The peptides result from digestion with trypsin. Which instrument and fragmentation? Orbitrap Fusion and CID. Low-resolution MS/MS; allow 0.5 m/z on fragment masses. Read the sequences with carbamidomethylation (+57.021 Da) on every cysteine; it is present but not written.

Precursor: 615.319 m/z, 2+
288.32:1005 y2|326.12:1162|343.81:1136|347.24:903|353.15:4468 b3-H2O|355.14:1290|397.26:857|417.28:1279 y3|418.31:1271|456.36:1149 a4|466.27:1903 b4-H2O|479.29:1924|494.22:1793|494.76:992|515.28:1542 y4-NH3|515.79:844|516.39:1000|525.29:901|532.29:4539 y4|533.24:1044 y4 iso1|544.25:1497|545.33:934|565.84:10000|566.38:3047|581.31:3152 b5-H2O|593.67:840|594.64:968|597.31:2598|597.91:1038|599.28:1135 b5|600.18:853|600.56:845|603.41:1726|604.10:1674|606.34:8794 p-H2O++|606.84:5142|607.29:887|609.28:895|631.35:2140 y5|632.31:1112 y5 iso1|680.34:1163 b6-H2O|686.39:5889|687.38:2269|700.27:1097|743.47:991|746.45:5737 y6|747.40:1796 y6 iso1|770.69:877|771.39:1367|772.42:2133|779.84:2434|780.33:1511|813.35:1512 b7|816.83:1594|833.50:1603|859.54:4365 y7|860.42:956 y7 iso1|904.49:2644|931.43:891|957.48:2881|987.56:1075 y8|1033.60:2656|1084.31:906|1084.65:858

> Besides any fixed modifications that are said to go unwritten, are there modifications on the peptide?
No, none.

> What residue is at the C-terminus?
That is arginine (R).

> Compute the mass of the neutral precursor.
Take the m/z, subtract 1.00728, multiply what remains by 2, and you get 1228.623 Da.

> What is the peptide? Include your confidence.
ELQLDVDELR [0.99]

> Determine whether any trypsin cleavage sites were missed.
Zero missed sites.

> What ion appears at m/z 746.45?
m/z 746.45, ion y6, the last 6 residues (DVDELR), charge 1+.